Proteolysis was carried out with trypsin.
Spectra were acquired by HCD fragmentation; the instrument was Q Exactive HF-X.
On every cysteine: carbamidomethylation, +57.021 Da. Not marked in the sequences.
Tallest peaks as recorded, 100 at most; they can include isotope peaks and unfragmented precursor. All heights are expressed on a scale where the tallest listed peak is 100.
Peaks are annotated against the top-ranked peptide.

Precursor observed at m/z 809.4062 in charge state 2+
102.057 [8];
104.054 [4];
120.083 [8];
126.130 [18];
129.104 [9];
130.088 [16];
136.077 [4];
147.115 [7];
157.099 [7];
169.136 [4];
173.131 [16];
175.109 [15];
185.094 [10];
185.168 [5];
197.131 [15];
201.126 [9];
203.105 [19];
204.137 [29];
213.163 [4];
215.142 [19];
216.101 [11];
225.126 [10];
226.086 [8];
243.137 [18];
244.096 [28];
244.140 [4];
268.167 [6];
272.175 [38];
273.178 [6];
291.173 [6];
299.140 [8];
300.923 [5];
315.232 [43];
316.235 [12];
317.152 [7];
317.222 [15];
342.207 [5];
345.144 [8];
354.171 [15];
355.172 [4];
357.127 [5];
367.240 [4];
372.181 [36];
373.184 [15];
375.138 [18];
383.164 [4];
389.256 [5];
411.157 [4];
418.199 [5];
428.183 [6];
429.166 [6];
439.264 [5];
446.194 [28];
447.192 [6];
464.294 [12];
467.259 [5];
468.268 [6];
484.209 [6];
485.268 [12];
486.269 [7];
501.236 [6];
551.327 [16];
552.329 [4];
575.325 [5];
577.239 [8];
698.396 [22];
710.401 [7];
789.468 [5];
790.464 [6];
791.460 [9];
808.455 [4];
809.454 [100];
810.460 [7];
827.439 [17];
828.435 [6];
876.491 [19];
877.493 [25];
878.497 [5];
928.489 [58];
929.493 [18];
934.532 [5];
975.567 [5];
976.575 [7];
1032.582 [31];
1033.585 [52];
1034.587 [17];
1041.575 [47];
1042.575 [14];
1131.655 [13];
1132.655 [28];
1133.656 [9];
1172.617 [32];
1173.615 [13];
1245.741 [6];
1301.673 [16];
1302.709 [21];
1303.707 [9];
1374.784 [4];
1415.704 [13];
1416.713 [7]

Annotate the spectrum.
147.12: y1 +K | 204.14: y2 +G | 317.22: y3 +L | 464.29: y4 +F | 551.33: y5 +S | 698.40: y6 +F | 827.44: y7 +E | 928.49: y8 +T | 1041.58: y9 +L | 1172.62: y10 +M | 1301.67: y11 +E | 1415.70: y12 +N | 203.11: b2 +TT | 317.15: b3 +N | 446.19: b4 +E | 577.24: b5 +M | 129.10: y1-18 | 130.09: y1-17 | 185.09: b2-18 | 299.14: b3-18 | 428.18: b4-18 | 429.17: b4-17 | 175.11: a2 | 418.20: a4 | 345.14: internal-TNE | 357.13: internal-NEM-18 | 375.14: internal-NEM | 102.06: E immonium | 104.05: M immonium | 120.08: F immonium | 552.33: y5 13C | 828.44: y7 13C | 929.49: y8 13C | 1042.58: y9 13C | 1173.62: y10 13C | 1416.71: y12 13C

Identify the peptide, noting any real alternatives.
  TTNEMLTEFSFLGK (0.99)
Probably co-isolated: EIEIVGVSTIADTLR (2+, m/z 808.46): 243.14: b2 | 372.18: b3 | 389.26: y3 | 485.27: b4 | 575.33: y5 | 876.49: y8 | 1032.58: y10 | 1131.66: y11